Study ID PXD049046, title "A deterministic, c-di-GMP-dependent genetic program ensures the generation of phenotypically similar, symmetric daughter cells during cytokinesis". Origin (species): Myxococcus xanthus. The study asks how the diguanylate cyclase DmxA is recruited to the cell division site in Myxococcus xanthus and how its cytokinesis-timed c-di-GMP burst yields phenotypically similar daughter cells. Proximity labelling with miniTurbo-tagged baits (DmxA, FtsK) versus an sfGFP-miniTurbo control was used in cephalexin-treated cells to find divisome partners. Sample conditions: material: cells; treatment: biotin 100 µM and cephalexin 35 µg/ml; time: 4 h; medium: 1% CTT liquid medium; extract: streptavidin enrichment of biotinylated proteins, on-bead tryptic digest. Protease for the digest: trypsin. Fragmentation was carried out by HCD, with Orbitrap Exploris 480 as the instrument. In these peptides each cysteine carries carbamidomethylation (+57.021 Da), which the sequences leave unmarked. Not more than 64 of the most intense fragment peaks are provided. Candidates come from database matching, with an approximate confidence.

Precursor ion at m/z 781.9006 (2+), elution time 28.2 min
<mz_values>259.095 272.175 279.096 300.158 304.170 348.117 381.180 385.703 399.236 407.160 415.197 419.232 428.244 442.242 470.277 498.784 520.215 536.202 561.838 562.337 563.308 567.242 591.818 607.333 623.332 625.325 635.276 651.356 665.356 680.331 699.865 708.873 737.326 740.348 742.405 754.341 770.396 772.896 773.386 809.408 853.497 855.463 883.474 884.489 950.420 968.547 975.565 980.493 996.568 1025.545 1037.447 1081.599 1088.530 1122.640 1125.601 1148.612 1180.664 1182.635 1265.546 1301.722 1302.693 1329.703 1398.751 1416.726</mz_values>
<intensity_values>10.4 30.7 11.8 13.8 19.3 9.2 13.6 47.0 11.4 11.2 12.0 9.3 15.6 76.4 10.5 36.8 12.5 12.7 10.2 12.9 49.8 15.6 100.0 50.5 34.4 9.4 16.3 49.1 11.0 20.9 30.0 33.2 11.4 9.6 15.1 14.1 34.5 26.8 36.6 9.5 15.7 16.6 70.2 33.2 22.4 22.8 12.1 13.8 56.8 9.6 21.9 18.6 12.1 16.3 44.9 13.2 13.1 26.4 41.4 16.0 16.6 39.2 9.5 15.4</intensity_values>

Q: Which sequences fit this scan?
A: RIEAHYLLEGFSQ
Certainty: 0.99
Alternative assignments: nothing close

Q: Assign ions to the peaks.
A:
ion	m/z
internal LEG	300.158
y3	381.180
b6²⁺	385.703
b3	399.236
b7²⁺	442.242
b4	470.277
b8²⁺	498.784
b9²⁺	563.308
y5	567.242
b10²⁺	591.818
b5	607.333
b11²⁺	665.356
y6	680.331
b12-H2O²⁺	699.865
b12²⁺	708.873
a6	742.405
b6	770.396
prec-H2O²⁺	772.896
prec-NH3²⁺	773.386
b7	883.474
b8	996.568
b9	1125.601
b10	1182.635
b11	1329.703
b12	1416.726